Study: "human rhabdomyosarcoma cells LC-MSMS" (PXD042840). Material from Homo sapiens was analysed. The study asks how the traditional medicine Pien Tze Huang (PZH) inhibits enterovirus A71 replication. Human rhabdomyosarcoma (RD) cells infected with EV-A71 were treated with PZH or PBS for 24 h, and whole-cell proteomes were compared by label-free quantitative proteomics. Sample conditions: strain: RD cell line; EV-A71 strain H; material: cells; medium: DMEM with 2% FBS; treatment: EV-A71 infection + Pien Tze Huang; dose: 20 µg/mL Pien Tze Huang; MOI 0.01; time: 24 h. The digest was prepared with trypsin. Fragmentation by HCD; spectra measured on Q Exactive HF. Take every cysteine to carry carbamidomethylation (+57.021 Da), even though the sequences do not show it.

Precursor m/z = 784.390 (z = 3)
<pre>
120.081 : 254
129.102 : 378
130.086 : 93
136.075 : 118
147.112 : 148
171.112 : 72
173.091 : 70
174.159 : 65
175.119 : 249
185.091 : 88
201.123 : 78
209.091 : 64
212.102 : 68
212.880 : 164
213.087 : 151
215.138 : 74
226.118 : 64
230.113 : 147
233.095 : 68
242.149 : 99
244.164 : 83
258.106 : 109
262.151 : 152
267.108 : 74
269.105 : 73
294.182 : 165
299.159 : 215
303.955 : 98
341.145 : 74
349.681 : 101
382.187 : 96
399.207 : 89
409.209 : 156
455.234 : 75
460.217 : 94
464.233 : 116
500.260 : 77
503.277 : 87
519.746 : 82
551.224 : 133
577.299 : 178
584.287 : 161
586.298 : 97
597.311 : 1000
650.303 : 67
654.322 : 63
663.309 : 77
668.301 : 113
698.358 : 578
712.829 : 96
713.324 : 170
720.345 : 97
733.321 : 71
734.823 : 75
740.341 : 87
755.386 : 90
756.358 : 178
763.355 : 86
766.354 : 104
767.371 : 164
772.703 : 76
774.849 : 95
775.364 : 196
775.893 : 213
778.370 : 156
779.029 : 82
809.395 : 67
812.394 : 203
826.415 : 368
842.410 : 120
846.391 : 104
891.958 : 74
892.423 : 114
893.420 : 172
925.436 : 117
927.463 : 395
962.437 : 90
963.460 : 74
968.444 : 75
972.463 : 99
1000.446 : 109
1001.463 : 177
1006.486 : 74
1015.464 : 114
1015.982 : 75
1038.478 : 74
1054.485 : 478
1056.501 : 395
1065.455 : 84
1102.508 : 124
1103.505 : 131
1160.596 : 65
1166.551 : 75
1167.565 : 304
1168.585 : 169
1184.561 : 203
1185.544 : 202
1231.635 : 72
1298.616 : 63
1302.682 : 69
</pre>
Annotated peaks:
m/z 175.119: y1 +R
m/z 262.151: y2 +S
m/z 399.207: y3 +H
m/z 500.260: y4 +T
m/z 597.311: y5 +P
m/z 299.159: y5 2+
m/z 698.358: y6 +T
m/z 349.681: y6 2+
m/z 826.415: y7 +Q
m/z 927.463: y8 +T
m/z 464.233: y8 2+
m/z 1056.501: y9 +E
m/z 1184.561: y10 +Q
m/z 778.370: y13 2+ +EEI
m/z 842.410: y14 2+ +K
m/z 891.958: y15 2+ +V
m/z 1015.464: y17 2+ +SC
m/z 209.091: b2 +[Gln->pyro-Glu]-QP
m/z 409.209: b4 +IS
m/z 668.301: b6 +CV
m/z 925.436: b8 +KE
m/z 1054.485: b9 +E
m/z 1167.565: b10 +I
m/z 584.287: b10 2+
m/z 712.829: b12 2+ +QE
m/z 763.355: b13 2+ +T
m/z 382.187: y3-NH3
m/z 809.395: y7-NH3
m/z 455.234: y8-H2O 2+
m/z 1038.478: y9-H2O
m/z 519.746: y9-H2O 2+
m/z 1166.551: y10-H2O
m/z 963.460: y16-NH3 2+
m/z 1006.486: y17-H2O 2+
m/z 551.224: b5-H2O
m/z 650.303: b6-H2O
m/z 968.444: b17-NH3 2+
m/z 294.182: a3
m/z 201.123: int IS
m/z 212.102: int TQ-H2O
m/z 230.113: int TQ
m/z 242.149: int IQ
m/z 258.106: int QE
Top candidate: [Gln->pyro-Glu]-QPISCVKEEIQETQTPTHSR
Certainty: good, 90%
Modifications: cyclisation to pyroglutamate on the N-terminus; Elemental formula: C98H159N29O36S; Backbone bonds with an ion: 18 of 19; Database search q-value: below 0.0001; Measured neutral mass: 2350.148 Da; Order not fixed by the main ion series: Q1-P2